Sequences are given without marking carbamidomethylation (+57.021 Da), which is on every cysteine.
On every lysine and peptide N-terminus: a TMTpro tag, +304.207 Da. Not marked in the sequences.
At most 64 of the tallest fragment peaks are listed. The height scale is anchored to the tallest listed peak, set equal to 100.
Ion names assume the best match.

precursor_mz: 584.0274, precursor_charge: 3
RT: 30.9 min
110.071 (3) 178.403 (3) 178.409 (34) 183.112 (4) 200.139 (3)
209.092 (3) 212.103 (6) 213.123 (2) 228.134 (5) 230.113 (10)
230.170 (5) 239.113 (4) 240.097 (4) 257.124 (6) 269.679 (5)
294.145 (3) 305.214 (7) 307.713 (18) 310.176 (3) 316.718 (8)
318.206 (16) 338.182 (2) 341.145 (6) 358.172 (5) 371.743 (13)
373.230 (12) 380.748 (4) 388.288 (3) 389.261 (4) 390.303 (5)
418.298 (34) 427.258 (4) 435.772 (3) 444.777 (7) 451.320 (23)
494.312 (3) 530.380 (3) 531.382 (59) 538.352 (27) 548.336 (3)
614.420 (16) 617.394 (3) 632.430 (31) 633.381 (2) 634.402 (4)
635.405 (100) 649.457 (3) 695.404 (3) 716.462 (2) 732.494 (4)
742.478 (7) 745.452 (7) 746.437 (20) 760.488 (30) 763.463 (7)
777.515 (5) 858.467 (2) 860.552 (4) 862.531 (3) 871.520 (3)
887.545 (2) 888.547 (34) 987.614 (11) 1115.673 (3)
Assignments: 200.139 int(QV-CO), 212.103 int(TQ-H2O), 228.134 int(QV), 230.113 int(TQ), 257.124 int(QQ), 269.679 y2++, 305.214 cleaved tag, 318.206 y3++, 358.172 int(TQQ), 373.230 y4-H2O++, 390.303 a1, 418.298 b1, 451.320 y1, 531.382 b2, 538.352 y2, 614.420 b3-H2O, 617.394 y3-H2O, 632.430 b3, 635.405 y3, 732.494 a4, 742.478 b4-H2O, 745.452 y4-H2O, 746.437 y4-NH3, 760.488 b4, 763.463 y4, 860.552 a5, 862.531 y5, 871.520 b5-NH3, 888.547 b5, 987.614 b6, 1115.673 b7
Top candidate: IITQQVQPSK
Assignment confidence: 99%
Other possibilities: n/a
Elemental formula: C66[13C]14H138N16[15N]4O22; Explained intensity: 75%; Species: Homo sapiens; Residues whose order the peaks leave open: none

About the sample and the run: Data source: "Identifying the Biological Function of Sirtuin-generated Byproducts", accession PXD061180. Source organism: Homo sapiens. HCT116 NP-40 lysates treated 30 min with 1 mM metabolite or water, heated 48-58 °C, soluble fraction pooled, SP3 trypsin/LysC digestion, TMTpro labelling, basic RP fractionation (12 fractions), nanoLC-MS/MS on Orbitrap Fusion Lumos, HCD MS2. Sample details: strain: HCT116; material: cell lysate; extract: soluble fraction after 48-58 °C heat gradient; multiplexed treatments: water control, O-acetyl-ADP-ribose, ADP-ribose, nicotinamide, NAD, AMP (1 mM each). The protease here was trypsin. Precursors were fragmented using HCD; instrument: Orbitrap Fusion Lumos.